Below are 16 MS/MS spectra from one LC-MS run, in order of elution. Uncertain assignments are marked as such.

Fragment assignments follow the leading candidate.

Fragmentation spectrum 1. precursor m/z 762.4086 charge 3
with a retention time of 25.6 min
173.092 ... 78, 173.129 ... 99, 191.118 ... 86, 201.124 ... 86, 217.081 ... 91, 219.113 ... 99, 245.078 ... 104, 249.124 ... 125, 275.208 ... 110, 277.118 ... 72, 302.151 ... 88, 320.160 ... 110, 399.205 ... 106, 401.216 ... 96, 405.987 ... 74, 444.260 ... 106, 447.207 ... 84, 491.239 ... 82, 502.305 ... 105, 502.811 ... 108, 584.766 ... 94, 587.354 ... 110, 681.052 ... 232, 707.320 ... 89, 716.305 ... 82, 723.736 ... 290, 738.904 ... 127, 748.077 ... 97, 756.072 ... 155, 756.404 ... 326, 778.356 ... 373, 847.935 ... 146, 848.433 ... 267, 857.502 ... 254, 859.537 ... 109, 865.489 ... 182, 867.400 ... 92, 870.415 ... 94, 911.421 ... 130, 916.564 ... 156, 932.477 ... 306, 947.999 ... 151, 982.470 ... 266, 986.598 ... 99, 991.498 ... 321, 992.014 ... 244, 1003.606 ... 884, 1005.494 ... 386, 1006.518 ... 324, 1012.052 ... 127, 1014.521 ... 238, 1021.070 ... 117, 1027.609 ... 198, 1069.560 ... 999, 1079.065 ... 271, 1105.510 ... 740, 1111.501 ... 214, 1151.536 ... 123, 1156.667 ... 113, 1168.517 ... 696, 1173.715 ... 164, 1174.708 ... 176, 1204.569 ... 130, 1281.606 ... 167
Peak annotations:
y2 275.208
y7 859.537
y8 916.564
y9 1003.606
y9++ 502.305
y11 1173.715
y11++ 587.354
y17++ 865.489
b2 245.078
b9 911.421
b10 982.470
b11 1111.501
b12 1168.517
b12++ 584.766
b13 1281.606
b17++ 847.935
b20++ 1005.494
b21++ 1069.560
y11-NH3 1156.667
y20-NH3++ 1012.052
b9-H2O++ 447.207
a2 217.081
p-H2O+++ 756.072
p-NH3+++ 756.404
TA internal 173.092
IS-CO internal 173.129
AF-CO internal 191.118
IS internal 201.124
AF internal 219.113
PAFK internal 444.260
y9++ isotope 502.811
b17++ isotope 848.433
y11 isotope 1174.708
Top candidate: DEGPRPGTTAEGISGLRPAFKK via the M+1 peak [0.99]
Explained intensity: 55%

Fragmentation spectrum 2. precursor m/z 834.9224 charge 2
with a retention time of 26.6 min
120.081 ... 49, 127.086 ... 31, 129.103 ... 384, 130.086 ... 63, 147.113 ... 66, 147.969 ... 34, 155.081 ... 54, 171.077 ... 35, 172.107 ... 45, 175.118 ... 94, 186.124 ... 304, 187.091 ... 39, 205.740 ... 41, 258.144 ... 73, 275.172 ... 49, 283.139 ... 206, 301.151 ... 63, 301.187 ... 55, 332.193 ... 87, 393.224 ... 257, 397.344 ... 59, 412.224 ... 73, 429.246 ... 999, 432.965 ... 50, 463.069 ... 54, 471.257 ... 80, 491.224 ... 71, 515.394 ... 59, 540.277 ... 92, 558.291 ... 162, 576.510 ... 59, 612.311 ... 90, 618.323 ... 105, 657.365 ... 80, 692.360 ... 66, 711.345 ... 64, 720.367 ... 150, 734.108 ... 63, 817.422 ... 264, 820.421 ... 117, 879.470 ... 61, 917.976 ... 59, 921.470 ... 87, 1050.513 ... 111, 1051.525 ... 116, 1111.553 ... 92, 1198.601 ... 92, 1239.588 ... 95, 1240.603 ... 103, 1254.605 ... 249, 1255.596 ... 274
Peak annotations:
y1 147.113
y2 275.172
y3 332.193
y4 429.246
y5 558.291
y6 657.365
y7 820.421
y8 921.470
y9 1050.513
y11 1254.605
y13++ 720.367
b5 471.257
b6 618.323
b11 1239.588
y1-H2O 129.103
y1-NH3 130.086
y4-NH3 412.224
y5-H2O 540.277
a3 258.144
PG-CO internal 127.086
PG internal 155.081
GK internal 186.124
PGQ internal 283.139
DGK internal 301.151
F immonium 120.081
y9 isotope 1051.525
Top candidate: LDGKGFETYVEPGQK via the M+1 peak [0.99]
Explained intensity: 64%

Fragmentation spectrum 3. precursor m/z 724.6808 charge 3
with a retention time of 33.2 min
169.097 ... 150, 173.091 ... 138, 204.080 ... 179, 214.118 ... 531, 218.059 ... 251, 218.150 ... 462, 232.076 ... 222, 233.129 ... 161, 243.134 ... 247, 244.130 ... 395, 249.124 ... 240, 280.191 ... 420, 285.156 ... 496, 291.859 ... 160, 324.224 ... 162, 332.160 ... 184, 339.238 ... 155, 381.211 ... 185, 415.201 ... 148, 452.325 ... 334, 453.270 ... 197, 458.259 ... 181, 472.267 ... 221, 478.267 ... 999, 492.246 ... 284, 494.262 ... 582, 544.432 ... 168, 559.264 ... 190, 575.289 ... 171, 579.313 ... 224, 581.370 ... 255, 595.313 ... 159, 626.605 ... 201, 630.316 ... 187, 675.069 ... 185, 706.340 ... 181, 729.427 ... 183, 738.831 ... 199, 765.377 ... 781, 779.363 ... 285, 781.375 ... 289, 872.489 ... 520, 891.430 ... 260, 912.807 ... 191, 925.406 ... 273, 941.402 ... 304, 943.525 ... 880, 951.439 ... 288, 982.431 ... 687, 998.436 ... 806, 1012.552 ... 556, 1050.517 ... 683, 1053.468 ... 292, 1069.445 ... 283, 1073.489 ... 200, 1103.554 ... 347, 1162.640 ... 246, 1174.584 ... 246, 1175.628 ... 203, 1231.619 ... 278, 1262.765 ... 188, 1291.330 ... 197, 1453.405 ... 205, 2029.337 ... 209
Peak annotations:
y2 218.150
y3 381.211
y4 494.262
y5 595.313
y7 781.375
y8 941.402
y9 998.436
y10 1069.445
b3 339.238
b4 452.325
b5 581.370
b8 872.489
b9 943.525
b9++ 472.267
b10 1103.554
b11 1174.584
b12 1231.619
y6-H2O 706.340
PLLE internal 453.270
Top candidate: KPLLEFSGAC[Carbamidomethyl]AGC[Carbamidomethyl]GETP[Oxidation]YAK [0.70]

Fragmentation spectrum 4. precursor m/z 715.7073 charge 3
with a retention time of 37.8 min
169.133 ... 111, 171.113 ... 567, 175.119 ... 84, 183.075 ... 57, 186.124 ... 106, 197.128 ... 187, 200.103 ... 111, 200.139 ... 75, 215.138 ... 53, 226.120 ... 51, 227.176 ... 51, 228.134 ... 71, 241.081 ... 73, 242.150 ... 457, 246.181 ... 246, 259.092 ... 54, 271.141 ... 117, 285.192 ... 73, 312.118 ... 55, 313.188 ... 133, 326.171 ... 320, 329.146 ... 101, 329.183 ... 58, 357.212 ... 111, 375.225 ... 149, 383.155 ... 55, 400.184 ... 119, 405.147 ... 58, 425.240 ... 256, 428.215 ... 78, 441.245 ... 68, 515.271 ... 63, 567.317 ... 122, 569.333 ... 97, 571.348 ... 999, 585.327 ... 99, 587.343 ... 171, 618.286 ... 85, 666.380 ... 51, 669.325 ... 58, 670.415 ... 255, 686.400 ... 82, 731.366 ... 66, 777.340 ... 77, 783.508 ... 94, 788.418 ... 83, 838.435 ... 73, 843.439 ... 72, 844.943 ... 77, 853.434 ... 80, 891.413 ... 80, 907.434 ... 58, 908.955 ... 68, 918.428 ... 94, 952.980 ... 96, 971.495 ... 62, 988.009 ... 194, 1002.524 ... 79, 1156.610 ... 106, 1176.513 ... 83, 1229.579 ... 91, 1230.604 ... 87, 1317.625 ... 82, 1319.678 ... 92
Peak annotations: none made
Top candidate: no confident match

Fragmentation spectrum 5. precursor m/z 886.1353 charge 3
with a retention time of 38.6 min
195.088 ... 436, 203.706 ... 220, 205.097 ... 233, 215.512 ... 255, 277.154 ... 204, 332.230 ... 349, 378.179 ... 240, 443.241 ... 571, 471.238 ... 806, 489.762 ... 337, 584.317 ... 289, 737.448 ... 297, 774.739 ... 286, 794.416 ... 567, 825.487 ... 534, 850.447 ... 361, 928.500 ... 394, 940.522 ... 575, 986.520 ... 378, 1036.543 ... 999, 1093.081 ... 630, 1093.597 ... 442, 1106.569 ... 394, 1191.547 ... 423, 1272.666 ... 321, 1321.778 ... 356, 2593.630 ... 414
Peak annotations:
y3 332.230
y8 825.487
y9 940.522
y18++ 928.500
y20++ 1036.543
y21++ 1093.081
y22+++ 774.739
b2 277.154
b4 471.238
b5 584.317
a4 443.241
GH internal 195.088
GF internal 205.097
Top candidate: LYGHITDGEGFVANLKDHGVSIGKK via the M+1 peak [0.90]
Explained intensity: 56%

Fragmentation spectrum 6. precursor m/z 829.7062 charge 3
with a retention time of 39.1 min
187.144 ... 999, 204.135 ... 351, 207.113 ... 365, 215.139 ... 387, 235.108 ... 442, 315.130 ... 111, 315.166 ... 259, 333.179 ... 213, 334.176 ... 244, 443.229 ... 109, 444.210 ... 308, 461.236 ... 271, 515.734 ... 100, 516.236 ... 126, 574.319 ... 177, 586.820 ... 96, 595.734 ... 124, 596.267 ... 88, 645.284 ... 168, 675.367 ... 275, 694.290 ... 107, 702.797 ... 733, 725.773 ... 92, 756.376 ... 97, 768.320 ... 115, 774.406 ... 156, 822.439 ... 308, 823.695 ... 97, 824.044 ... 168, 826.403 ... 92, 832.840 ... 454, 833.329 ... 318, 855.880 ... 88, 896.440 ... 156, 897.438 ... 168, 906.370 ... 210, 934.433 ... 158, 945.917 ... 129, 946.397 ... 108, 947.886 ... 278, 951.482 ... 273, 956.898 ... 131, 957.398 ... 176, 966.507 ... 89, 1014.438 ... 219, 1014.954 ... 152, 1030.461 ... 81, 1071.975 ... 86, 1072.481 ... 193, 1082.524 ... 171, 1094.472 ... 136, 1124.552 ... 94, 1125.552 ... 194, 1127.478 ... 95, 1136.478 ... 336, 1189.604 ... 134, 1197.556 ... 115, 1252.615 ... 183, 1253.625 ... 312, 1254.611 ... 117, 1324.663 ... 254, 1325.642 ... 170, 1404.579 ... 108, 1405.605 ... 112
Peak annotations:
y2 204.135
y3 333.179
y4 461.236
y5 574.319
y6 675.367
y7 822.439
y8 951.482
y9 1082.524
y10 1197.556
y15++ 945.917
y16++ 1014.438
y17++ 1071.975
y18++ 1136.478
b2 215.139
b5 596.267
b8 1030.461
b8++ 515.734
b10++ 645.284
b11 1404.579
b11++ 702.797
b12++ 768.320
b13++ 832.840
b14++ 906.370
b15++ 956.898
y3-H2O 315.166
y4-H2O 443.229
y4-NH3 444.210
y14-NH3++ 855.880
y18-H2O++ 1127.478
b7-H2O 897.438
b11-NH3++ 694.290
b15-H2O++ 947.886
a2 187.144
p-NH3+++ 823.695
QEG internal 315.130
b8++ isotope 516.236
b15++ isotope 957.398
y17++ isotope 1072.481
Top candidate: TLEDHYRDMQDMEFTIQEGK via the M+1 peak [0.99]
Explained intensity: 65%

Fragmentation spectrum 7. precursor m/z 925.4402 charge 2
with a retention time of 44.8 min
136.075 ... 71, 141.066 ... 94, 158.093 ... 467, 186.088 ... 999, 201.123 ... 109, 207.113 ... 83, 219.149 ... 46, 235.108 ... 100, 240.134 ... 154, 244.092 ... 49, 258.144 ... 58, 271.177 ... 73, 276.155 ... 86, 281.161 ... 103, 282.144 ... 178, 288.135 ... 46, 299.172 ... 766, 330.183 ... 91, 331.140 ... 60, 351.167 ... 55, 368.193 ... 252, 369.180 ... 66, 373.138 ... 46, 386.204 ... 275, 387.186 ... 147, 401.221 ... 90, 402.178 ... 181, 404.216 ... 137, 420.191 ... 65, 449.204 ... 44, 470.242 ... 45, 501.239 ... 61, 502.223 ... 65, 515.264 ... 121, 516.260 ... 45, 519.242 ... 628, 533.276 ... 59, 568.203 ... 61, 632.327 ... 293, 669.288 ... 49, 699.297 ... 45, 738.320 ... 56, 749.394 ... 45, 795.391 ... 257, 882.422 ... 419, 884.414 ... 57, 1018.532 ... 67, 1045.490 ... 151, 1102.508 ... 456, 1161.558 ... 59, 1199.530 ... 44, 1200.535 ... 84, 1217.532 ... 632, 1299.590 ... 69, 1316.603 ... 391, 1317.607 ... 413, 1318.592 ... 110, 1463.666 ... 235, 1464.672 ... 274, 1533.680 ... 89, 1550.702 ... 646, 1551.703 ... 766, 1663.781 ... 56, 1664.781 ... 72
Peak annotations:
y2 276.155
y3 404.216
y4 519.242
y5 632.327
y6 795.391
y7 882.422
y8 1045.490
y9 1102.508
y11 1316.603
y12 1463.666
y13 1550.702
y14 1663.781
b2 186.088
b3 299.172
b4 386.204
b5 533.276
y2-H2O 258.144
y3-NH3 387.186
y11-NH3 1299.590
y13-NH3 1533.680
b3-H2O 281.161
b3-NH3 282.144
b4-H2O 368.193
b4-NH3 369.180
b5-H2O 515.264
b11-H2O 1199.530
b11-NH3 1200.535
a2 158.093
a3 271.177
IS internal 201.123
SF-CO internal 207.113
SF internal 235.108
DQ internal 244.092
DQE internal 373.138
SFVD internal 449.204
Y immonium 136.075
y11 isotope 1317.607
y12 isotope 1464.672
y13 isotope 1551.703
y14 isotope 1664.781
Top candidate: NAISFVDGYSYIDQEK via the M+1 peak [0.99]
Explained intensity: 81%

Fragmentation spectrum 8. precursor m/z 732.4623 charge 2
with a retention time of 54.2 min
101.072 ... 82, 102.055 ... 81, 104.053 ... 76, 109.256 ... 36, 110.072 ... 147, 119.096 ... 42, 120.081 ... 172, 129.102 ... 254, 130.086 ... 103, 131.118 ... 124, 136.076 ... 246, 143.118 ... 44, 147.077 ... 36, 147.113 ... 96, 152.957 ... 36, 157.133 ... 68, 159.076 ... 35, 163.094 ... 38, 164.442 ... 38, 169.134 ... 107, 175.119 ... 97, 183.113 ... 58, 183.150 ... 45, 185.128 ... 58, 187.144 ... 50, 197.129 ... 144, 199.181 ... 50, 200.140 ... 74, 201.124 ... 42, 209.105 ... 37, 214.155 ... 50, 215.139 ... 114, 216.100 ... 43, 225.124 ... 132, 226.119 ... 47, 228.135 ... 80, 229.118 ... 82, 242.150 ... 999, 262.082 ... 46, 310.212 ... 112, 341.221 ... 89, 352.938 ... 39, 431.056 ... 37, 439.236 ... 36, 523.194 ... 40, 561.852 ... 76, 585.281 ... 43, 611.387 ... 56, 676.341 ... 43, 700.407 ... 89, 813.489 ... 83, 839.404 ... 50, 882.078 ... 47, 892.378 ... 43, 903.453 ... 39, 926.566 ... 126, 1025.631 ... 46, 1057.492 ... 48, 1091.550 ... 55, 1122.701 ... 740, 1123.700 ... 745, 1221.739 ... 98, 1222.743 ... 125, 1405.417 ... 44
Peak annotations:
y1 175.119
y6 700.407
y7 813.489
y8 926.566
y9 1025.631
y10 1122.701
y10++ 561.852
y11++ 611.387
b2 242.150
b3 341.221
b2-NH3 225.124
a2 214.155
PVL internal 310.212
Q immonium 101.072
y10 isotope 1123.700
Top candidate: IQVPVLIQVNLAR via the M+1 peak [0.99]
Explained intensity: 50%

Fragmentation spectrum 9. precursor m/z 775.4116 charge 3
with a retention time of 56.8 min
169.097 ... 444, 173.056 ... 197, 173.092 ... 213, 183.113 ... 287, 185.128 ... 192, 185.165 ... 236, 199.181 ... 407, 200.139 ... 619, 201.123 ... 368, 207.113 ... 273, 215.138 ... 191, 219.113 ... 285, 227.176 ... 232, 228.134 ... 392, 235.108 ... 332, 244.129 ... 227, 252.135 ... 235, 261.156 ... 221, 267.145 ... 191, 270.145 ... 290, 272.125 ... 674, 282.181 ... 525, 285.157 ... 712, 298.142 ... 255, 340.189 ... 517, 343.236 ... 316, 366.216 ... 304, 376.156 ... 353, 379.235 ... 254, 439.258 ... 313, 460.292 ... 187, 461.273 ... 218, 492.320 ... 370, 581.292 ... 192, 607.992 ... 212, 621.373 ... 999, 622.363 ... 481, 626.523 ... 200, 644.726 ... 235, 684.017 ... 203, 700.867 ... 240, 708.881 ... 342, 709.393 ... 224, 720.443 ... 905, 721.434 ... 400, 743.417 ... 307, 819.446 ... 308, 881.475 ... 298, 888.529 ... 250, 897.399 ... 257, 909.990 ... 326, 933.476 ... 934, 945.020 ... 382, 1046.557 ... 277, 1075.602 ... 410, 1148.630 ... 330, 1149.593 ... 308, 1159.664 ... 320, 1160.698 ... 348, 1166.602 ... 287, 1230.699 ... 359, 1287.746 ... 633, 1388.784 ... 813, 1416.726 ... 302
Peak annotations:
y5 460.292
y9 888.529
y12 1159.664
y14 1287.746
y15 1388.784
y21++ 945.020
b2 173.056
b3 272.125
a3 244.129
Top candidate: DGVYAGGDTVTGAATVILAMGAGKK via the M+1 peak [0.90]
Explained intensity: 16%

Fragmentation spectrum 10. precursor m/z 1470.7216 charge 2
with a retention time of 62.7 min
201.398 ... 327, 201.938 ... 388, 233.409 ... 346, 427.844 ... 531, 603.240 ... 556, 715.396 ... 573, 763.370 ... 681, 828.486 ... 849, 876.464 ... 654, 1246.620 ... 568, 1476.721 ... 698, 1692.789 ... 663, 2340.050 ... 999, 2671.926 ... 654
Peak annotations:
y6 763.370
y7 876.464
y11 1246.620
b7 715.396
b8 828.486
Top candidate: ITTGVKDIC[Carbamidomethyl]TDC[Carbamidomethyl]DLVVEAAIENMEIK via the M+3 peak [0.60]

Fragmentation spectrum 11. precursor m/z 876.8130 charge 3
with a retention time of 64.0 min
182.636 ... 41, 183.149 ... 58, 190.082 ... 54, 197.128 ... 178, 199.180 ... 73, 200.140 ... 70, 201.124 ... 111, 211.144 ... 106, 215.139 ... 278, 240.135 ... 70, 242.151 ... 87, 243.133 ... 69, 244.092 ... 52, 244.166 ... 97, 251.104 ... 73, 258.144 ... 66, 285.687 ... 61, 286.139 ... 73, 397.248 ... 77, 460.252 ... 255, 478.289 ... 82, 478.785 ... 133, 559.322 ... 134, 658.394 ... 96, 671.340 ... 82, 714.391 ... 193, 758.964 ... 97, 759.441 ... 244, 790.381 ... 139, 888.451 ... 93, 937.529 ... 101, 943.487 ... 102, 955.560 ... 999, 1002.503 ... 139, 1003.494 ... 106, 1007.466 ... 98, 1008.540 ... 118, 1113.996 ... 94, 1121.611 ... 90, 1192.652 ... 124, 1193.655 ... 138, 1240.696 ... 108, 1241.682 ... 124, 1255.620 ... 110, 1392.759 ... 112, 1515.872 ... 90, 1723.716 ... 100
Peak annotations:
y4 460.252
y5 559.322
y6 658.394
y7 759.441
y9 955.560
y9++ 478.289
y12 1240.696
b9 888.451
b11 1002.503
y2-NH3 258.144
b14-H2O 1255.620
IP-CO internal 183.149
PV internal 197.128
SI internal 201.124
IP internal 211.144
GAI internal 242.151
DGA internal 244.092
IDG internal 286.139
PVTV internal 397.248
Top candidate: LFGDDGAIVGGLASIDGIPVTVVGQQK via the M+2 peak [0.90]
Explained intensity: 51%

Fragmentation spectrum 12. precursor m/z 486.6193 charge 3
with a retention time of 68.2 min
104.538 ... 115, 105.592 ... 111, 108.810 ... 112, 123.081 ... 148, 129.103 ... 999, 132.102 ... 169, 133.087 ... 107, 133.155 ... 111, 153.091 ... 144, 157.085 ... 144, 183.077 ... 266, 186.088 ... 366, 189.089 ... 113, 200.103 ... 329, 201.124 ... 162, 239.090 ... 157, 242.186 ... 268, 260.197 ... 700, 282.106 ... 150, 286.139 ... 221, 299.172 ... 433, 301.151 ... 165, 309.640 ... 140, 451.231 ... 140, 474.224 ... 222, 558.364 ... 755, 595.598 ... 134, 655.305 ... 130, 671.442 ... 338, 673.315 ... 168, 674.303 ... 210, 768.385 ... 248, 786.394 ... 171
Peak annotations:
y1 132.102
y2 260.197
y5 558.364
y6 671.442
b2 200.103
b3 301.151
b7 673.315
b8 786.394
y2-H2O 242.186
b2-NH3 183.077
b7-H2O 655.305
b8-H2O 768.385
AN internal 186.088
TS internal 189.089
SL internal 201.124
LGD internal 286.139
LAN internal 299.172
Top candidate: AQTSLGDLLANLKL via the M+1 peak [0.99]
Explained intensity: 61%

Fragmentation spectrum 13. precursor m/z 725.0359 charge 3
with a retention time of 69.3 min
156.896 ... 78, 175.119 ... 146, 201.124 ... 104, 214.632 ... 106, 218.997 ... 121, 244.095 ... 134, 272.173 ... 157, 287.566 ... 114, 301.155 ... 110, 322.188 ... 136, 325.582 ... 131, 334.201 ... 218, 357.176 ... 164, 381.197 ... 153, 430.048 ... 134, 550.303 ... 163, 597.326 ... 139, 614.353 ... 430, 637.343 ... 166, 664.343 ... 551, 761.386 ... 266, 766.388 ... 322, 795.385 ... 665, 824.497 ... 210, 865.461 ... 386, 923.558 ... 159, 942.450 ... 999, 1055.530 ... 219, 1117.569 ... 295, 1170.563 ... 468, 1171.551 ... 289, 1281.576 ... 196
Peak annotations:
y1 175.119
y2 322.188
y4 550.303
y5 664.343
y6 795.385
y7 942.450
y8 1055.530
y9 1170.563
b6 614.353
b7 761.386
b7++ 381.197
b10 1117.569
b6-NH3 597.326
QD internal 244.095
LQD internal 357.176
Top candidate: KESVAVM[Oxidation]LQDLFMNEVFR via the M+1 peak [0.99]
Explained intensity: 62%

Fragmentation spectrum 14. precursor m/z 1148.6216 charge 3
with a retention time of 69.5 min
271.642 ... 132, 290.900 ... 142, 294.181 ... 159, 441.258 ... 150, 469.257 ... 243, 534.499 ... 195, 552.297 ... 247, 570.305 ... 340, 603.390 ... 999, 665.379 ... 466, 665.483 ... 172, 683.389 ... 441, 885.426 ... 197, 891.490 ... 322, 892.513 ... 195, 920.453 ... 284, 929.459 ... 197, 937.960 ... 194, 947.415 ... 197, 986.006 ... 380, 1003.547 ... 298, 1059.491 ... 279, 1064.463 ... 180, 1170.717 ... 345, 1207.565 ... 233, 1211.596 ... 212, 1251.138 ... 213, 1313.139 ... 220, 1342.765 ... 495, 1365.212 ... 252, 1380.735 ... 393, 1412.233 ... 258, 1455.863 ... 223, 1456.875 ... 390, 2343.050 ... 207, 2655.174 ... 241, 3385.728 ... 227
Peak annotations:
y2 294.181
y5 603.390
y11 1170.717
y13 1342.765
y14 1455.863
y26++ 1380.735
b4 469.257
b5 570.305
b6 683.389
b17++ 937.960
b5-H2O 552.297
b6-H2O 665.379
b27-NH3++ 1412.233
y14 isotope 1456.875
Top candidate: FALHTLPSGVFYDHTTSIIGN[Deamidated]GVALNIPVLFK via the M+1 peak [0.90]
Explained intensity: 50%

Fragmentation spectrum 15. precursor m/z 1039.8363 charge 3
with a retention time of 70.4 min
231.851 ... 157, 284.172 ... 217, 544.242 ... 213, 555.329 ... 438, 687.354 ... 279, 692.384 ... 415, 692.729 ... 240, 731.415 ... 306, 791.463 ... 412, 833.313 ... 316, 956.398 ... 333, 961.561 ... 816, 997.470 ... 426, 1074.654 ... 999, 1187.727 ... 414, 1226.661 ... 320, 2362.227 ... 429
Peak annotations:
y2 284.172
y5 555.329
y6 692.384
y7 791.463
y9 961.561
y10 1074.654
y11 1187.727
Top candidate: ENM[Oxidation]HYAQC[Carbamidomethyl]LAGMSFSNALLGIVHSLAHK via the M+2 peak [0.30]; alternatively EN[Deamidated]M[Oxidation]HYAQC[Carbamidomethyl]LAGMSFSNALLGIVHSLAHK via the M+1 peak [0.20]; alternatively ENMHYAQC[Carbamidomethyl]LAGM[Oxidation]SFSNALLGIVHSLAHK via the M+2 peak [0.15]; alternatively ENM[Oxidation]HYAQC[Carbamidomethyl]LAGMSFSN[Deamidated]ALLGIVHSLAHK via the M+1 peak [0.10]

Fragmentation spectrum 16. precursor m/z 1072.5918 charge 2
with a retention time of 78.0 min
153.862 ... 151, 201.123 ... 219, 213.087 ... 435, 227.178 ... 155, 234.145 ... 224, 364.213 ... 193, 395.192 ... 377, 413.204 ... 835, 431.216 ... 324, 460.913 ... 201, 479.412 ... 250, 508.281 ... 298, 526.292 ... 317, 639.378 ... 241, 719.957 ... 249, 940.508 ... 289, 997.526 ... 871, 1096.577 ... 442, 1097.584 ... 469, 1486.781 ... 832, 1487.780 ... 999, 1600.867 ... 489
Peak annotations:
y2 234.145
y8 940.508
y9 997.526
y10 1096.577
y13 1486.781
b4 431.216
b2-H2O 213.087
b4-H2O 413.204
b5-H2O 526.292
b6-H2O 639.378
TV internal 201.123
II internal 227.178
y10 isotope 1097.584
y13 isotope 1487.780
Top candidate: ETVTIIYQVVGYSTELLSK via the M+1 peak [0.85]
Explained intensity: 75%

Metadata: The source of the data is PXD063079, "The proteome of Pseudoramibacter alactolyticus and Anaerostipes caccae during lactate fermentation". The study covers Anaerostipes caccae and Pseudoramibacter alactolyticus. The sample: material: cells; time: mid-exponential phase. Cleavage enzyme: trypsin. Mass spectrometer: Q Exactive. Fragmentation method: HCD.